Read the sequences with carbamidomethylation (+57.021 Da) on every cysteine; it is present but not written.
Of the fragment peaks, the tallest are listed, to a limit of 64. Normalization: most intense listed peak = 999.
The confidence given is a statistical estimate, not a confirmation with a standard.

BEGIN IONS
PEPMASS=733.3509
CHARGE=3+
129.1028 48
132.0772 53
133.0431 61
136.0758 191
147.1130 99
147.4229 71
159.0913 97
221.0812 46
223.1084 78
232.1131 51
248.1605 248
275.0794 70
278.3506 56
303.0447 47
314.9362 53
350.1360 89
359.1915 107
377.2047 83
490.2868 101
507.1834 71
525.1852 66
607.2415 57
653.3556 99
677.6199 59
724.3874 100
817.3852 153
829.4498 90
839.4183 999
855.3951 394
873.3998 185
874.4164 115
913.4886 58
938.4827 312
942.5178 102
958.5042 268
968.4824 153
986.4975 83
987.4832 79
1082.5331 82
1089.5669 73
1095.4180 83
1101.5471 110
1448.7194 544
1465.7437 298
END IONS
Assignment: ESGLGRESGINCVDAYLETK, near certain
Modifications: only the fixed ones; Calculated mass: 2197.0321 Da; Precursor mass error: -0.6 ppm; Explained intensity: 56%; Backbone bonds with an ion: 10 of 19; Measured neutral mass: 2197.031 Da; Order taken from the database: E1-G9, N11-C12
Identified fragments: y1 = 147.1130; y2 = 248.1605; y3 = 377.2047; y4 = 490.2868; y5 = 653.3556; y6 = 724.3874; y7 = 839.4183; y8 = 938.4827; b9 = 873.3998; b10 = 986.4975; y1-H2O = 129.1028; y3-H2O = 359.1915; b9-H2O = 855.3951; b10-H2O = 968.4824; b11-H2O = 1082.5331; int NC = 275.0794; int DAY = 350.1360; imm. C(cam) = 133.0431; imm. Y = 136.0758

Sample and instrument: Species in the dataset: Spodoptera frugiperda and Trichoplusia ni. Experimental condition: strain: High Five; material: cells; extract: tryptic peptides, high pH reversed-phase prefractionated; method: MaxQuant Andromeda peak list, HCD FTMS. The proteins underwent trypsin digestion. Fragment peaks have been charge-reduced to 1+ wherever their charge could be determined.